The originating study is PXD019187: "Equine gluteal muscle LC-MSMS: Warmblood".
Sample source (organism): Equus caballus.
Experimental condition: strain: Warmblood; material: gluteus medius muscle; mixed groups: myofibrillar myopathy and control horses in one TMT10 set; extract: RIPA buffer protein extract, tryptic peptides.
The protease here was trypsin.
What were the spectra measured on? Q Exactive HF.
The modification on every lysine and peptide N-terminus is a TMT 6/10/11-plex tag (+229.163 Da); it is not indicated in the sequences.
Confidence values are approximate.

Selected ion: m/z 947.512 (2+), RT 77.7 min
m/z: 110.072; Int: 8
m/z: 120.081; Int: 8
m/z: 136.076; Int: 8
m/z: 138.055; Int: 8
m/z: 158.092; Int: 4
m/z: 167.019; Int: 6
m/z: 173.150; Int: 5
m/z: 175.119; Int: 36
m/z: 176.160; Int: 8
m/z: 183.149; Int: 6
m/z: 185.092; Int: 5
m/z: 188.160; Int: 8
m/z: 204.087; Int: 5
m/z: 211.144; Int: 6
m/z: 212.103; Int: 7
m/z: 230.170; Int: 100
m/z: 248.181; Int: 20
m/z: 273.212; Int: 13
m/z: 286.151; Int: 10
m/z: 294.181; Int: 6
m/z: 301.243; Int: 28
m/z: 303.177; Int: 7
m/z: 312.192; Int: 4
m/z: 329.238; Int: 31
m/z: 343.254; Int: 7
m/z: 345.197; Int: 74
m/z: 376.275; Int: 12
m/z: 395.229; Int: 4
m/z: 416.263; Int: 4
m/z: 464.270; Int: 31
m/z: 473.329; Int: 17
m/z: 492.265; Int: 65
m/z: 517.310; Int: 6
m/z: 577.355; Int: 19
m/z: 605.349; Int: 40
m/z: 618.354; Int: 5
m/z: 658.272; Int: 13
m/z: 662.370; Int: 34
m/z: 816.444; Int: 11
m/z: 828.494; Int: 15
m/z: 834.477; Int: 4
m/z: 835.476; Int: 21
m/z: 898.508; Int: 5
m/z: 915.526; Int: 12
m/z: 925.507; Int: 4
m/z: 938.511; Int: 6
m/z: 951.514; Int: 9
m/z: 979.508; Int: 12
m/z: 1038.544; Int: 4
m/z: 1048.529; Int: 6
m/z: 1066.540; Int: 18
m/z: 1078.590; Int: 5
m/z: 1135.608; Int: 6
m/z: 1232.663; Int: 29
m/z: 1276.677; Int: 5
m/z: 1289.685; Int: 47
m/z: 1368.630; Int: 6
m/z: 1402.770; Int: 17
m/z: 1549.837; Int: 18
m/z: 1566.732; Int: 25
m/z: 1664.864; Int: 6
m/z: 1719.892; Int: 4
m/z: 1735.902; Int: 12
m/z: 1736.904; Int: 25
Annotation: y1 (175.119), y2 (303.177), y3 (416.263), y4 (517.310), y5 (618.354), y7 (828.494), y8 (915.526), y9 (1078.590), y10 (1135.608), y11 (1232.663), y12 (1289.685), y13 (1402.770), y14 (1549.837), b1 (345.197), b2 (492.265), b3 (605.349), b4 (662.370), b6 (816.444), b7 (979.508), b8 (1066.540), b10 (1276.677), y1-NH3 (158.092), y2-NH3 (286.151), b8-H2O (1048.529), a2 (464.270), a3 (577.355), a7 (951.514), a8 (1038.544), parent-H2O++ (938.511), internal PL-CO (183.149), internal SP (185.092), internal PL (211.144), internal GPG (212.103), internal PLT-H2O (294.181), internal PLT (312.192), imm(F) (120.081), imm(Y) (136.076), whole tag (230.170)
Hits: {"DFLGPGYSPLTTIQR": "99%"}
Mods: only the fixed ones; Explained intensity: 70%; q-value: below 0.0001; Taxon: Equus caballus; Order not fixed by the main ion series: P9-L10